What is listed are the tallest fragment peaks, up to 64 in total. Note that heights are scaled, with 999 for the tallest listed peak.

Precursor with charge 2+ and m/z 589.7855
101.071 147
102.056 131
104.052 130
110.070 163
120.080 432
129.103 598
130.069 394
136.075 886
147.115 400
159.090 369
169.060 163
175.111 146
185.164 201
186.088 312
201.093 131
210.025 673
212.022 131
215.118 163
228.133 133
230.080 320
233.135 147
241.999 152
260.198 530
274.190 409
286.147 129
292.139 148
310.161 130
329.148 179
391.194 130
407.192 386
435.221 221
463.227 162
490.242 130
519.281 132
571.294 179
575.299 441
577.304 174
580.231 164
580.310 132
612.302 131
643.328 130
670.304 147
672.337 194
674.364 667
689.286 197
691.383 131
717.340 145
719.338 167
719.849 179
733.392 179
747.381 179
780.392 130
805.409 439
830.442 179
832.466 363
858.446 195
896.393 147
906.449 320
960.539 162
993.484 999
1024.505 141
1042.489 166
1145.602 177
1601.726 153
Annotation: 993.48: y8 | 674.36: y5 | 575.30: y4 | 805.41: y6 | 274.19: y2 | 159.09: imm W | 906.45: y7 | 186.09: b2 | 169.06: b2-NH3 | 101.07: imm Q | 104.05: imm M
Assignment: GQSTMVWDVR [secure]
Elemental formula: C50H79N15O16S; Intensity explained: 27%; Observed mass: 1177.556 Da

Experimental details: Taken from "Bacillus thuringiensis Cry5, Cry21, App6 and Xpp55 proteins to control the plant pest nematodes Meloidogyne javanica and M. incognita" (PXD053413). The sample was prepared from Bacillus thuringiensis. Proteolysis: trypsin. Spectra were acquired on TripleTOF 6600.